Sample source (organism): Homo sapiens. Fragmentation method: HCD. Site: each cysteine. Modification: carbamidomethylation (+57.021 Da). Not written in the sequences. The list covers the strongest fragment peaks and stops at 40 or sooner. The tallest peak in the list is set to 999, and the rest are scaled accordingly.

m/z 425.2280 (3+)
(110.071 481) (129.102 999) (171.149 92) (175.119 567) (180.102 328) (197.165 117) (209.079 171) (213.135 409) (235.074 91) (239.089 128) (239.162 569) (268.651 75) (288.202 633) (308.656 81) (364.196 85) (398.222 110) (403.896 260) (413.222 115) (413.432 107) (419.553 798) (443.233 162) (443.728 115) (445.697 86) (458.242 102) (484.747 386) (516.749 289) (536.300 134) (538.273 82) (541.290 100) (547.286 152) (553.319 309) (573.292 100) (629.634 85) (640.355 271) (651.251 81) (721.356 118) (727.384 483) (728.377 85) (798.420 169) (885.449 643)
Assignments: 175.12 [y1+ +R]; 288.20 [y2+ +L]; 213.14 [y3++ +H]; 553.32 [y4+ +Q]; 640.36 [y5+ +S]; 727.38 [y6+ +S]; 364.20 [y6++]; 798.42 [y7+ +A]; 885.45 [y8+ +S]; 443.23 [y8++]; 516.75 [y9++ +M(ox)]; 573.29 [y10++ +L]; 547.29 [b5+]; 721.36 [b7+ +SS]; 536.30 [y4-NH3+]; 268.65 [y4-NH3++]; 484.75 [y9-CH4SO++]; 541.29 [y10-CH4SO++]; 458.24 [b4-H2O+]; 308.66 [b6-H2O++]; 403.90 [p-CH4SO+++]; 419.55 [p-NH3+++]; 235.07 [int. M(ox)S]; 110.07 [H immonium]
Sequence: KLM(ox)SASSQHLR
Chance of being right: 0.99
PTMs: oxidation on M3
Molecular formula: C52H92N18O17S
Share of listed intensity explained: 68%
Backbone bonds with an ion: 10 of 10
From protein: Chemokine-like protein TAFA-4 (TAFA4, Q96LR4)
Residues: 30-40